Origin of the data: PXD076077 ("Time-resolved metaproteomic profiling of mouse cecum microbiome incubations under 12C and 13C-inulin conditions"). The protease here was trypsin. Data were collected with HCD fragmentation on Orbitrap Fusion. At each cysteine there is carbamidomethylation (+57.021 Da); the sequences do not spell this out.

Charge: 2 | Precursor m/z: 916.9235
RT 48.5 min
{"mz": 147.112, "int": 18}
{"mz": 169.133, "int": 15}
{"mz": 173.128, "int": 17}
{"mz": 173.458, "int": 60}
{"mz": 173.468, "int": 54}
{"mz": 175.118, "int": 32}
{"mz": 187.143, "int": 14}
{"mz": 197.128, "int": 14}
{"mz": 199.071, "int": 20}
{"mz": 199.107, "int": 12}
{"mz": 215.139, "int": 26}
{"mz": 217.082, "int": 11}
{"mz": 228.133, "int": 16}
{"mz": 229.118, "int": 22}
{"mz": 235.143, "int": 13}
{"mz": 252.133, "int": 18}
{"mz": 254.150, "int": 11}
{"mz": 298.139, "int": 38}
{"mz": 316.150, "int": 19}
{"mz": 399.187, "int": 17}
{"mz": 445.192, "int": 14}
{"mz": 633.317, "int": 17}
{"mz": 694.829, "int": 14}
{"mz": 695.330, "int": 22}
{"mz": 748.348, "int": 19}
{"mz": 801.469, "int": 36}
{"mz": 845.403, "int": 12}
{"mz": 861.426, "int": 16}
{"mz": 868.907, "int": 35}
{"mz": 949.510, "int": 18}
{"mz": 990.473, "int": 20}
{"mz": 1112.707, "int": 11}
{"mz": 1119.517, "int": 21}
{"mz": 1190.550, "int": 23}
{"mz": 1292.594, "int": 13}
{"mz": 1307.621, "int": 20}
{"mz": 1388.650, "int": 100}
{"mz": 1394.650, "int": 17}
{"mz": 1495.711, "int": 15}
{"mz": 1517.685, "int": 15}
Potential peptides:
- ESVEPTAEEIDSEIER [99%]
PTMs: none
Formula: C75H121N19O34
Precursor neutral mass: 1831.832 Da
Residues the ladder does not order: E1-S2, P5-T6, S12-E15
Fragment matches:
{"mz": 147.112, "int": 18} (n/a)
{"mz": 169.133, "int": 15} (n/a)
{"mz": 173.128, "int": 17} (n/a)
{"mz": 173.458, "int": 60} (n/a)
{"mz": 173.468, "int": 54} (n/a)
{"mz": 175.118, "int": 32} (y1)
{"mz": 187.143, "int": 14} (n/a)
{"mz": 197.128, "int": 14} (n/a)
{"mz": 199.071, "int": 20} (b2-H2O)
{"mz": 199.107, "int": 12} (int. PT)
{"mz": 215.139, "int": 26} (n/a)
{"mz": 217.082, "int": 11} (b2)
{"mz": 228.133, "int": 16} (n/a)
{"mz": 229.118, "int": 22} (int. VE)
{"mz": 235.143, "int": 13} (n/a)
{"mz": 252.133, "int": 18} (n/a)
{"mz": 254.150, "int": 11} (n/a)
{"mz": 298.139, "int": 38} (b3-H2O)
{"mz": 316.150, "int": 19} (b3)
{"mz": 399.187, "int": 17} (int. EPTA)
{"mz": 445.192, "int": 14} (b4)
{"mz": 633.317, "int": 17} (y5)
{"mz": 694.829, "int": 14} (y12++)
{"mz": 695.330, "int": 22} (y12++ 13C)
{"mz": 748.348, "int": 19} (y6)
{"mz": 801.469, "int": 36} (n/a)
{"mz": 845.403, "int": 12} (n/a)
{"mz": 861.426, "int": 16} (y7)
{"mz": 868.907, "int": 35} (n/a)
{"mz": 949.510, "int": 18} (n/a)
{"mz": 990.473, "int": 20} (y8)
{"mz": 1112.707, "int": 11} (n/a)
{"mz": 1119.517, "int": 21} (y9)
{"mz": 1190.550, "int": 23} (y10)
{"mz": 1292.594, "int": 13} (n/a)
{"mz": 1307.621, "int": 20} (n/a)
{"mz": 1388.650, "int": 100} (y12)
{"mz": 1394.650, "int": 17} (n/a)
{"mz": 1495.711, "int": 15} (n/a)
{"mz": 1517.685, "int": 15} (y13)